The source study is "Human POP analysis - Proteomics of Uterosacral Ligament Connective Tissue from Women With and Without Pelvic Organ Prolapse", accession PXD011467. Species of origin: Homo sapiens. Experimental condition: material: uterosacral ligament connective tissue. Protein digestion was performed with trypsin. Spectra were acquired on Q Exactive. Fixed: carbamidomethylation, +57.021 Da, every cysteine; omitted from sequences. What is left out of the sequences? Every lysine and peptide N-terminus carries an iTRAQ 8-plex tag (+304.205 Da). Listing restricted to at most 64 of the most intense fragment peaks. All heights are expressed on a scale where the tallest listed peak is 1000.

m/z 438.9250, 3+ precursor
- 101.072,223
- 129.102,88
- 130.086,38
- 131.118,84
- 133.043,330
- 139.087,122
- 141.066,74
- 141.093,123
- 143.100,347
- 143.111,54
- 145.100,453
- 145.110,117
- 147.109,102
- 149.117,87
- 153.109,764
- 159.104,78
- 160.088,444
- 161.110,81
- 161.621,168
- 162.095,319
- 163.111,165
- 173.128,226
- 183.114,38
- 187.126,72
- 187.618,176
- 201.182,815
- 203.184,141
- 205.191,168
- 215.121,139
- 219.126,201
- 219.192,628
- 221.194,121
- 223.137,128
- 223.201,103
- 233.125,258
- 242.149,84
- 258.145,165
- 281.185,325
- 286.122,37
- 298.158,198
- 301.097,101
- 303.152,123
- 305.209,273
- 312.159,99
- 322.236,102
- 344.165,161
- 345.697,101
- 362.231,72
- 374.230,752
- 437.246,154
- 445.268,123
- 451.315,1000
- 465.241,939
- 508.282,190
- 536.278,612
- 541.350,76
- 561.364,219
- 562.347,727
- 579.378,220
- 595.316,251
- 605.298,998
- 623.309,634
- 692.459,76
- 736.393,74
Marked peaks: 451.315 [y1 +K]; 579.378 [y3 +GA]; 692.459 [y4 +I]; 623.309 [b3 +TGC]; 736.393 [b4 +I]; 561.364 [y3-H2O]; 562.347 [y3-NH3]; 445.268 [b2-H2O]; 605.298 [b3-H2O]; 595.316 [a3]; 242.149 [int IGA]; 133.043 [C(cam) immonium]; 305.209 [cleaved tag]
Possible peptides:
#1 TGCIGAK (80%)
#2 anything else (20%)
Observed mass: 1313.753 Da